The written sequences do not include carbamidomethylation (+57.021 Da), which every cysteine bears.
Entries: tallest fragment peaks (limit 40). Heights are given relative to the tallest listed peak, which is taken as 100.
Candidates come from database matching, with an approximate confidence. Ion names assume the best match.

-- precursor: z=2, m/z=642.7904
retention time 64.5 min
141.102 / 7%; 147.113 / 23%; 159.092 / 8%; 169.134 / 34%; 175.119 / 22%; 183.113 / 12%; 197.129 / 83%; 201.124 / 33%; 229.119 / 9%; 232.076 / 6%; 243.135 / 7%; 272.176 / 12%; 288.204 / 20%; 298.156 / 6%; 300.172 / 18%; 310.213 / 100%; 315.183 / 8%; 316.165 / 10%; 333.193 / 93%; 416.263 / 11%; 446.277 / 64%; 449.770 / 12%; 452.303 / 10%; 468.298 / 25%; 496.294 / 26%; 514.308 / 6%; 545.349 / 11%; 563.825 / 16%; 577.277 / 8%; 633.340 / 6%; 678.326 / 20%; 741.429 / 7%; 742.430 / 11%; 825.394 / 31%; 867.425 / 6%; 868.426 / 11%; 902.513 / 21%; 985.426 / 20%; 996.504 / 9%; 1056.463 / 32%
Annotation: y_1 175.119, y_2 288.204, y_4 577.277, y_5 678.326, y_6 825.394, y_7 985.426, y_8 1056.463, b_2 229.119, a_2 201.124
Candidate peptides:
1. EVACFTCEIR (confidence 99%)
Modified residues: only the fixed ones; Calculated monoisotopic mass: 1283.5638 Da; Mass error: +1.9 ppm; Intensity explained: 22%; Bonds covered: 7 of 9; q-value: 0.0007; Residues whose order the peaks leave open: E1-V2, C7-E8

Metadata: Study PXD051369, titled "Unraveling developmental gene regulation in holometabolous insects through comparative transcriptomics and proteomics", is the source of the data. Material from Bombyx mori was analysed. The sample: material: whole animal; time: pupa, day 3 post-pupation; stage: pupa. The digesting enzyme was trypsin. Spectra from Orbitrap Exploris 480, fragmentation method HCD.